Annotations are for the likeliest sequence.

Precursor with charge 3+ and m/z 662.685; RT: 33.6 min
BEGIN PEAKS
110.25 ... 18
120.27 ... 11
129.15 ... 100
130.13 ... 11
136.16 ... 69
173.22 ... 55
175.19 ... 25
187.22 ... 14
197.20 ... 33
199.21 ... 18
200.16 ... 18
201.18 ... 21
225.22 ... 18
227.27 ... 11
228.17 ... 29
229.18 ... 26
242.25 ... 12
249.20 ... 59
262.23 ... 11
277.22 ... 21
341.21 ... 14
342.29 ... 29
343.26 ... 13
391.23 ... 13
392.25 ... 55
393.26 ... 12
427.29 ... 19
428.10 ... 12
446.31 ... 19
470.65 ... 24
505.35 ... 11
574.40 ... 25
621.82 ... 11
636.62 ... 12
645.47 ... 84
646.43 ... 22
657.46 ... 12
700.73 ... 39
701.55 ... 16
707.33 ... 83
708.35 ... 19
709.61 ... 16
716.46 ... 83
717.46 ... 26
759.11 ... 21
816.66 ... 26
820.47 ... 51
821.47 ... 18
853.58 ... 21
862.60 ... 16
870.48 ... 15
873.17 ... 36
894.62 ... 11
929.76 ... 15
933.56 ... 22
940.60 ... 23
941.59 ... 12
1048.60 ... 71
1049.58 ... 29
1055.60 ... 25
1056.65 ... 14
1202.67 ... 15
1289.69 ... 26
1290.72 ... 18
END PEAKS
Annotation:
- 175.19: y1 +R
- 446.31: y4 +SLA
- 574.40: y5 +Q
- 645.47: y6 +A
- 716.46: y7 +A
- 853.58: y8 +H
- 427.29: y8^2+
- 940.60: y9 +S
- 1055.60: y10 +D
- 1202.67: y11 +F
- 1289.69: y12 +S
- 709.61: y13^2+ +Q
- 759.11: y14^2+ +V
- 816.66: y15^2+ +D
- 873.17: y16^2+ +L
- 929.76: y17^2+ +L
- 242.25: b2 +KL
- 707.33: b13^2+
- 228.17: y2-18
- 342.29: y3-17
- 225.22: b2-17
- 110.25: imm. H
- 120.27: imm. F
- 646.43: y6 13C
- 717.46: y7 13C
- 941.59: y9 13C
- 1056.65: y10 13C
- 1290.72: y12 13C
Interpretation: KLLDVQSFDSHAAQSLAR
Confidence in the match: 99%
Other contenders: none found
Calculated mass: 1985.0330 Da
Share of listed intensity explained: 44%
Backbone bonds with an ion: 15 of 17
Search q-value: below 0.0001
Source protein: Citrate lyase alpha chain (citF, P75726)
Position in protein: 322-339
Species: Escherichia coli
Neutral mass: 1985.033 Da
Residues whose order the peaks leave open: S15-A17

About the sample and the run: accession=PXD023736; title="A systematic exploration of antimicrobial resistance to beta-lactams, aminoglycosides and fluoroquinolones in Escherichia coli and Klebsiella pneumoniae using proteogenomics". Taxonomy: Escherichia coli. The sample: material: cell pellet; medium: Mueller-Hinton II broth; time: overnight culture. Enzyme used for proteolysis: trypsin. Setup: Orbitrap Fusion Lumos, HCD. Expect fragment mass errors of up to 0.5 m/z.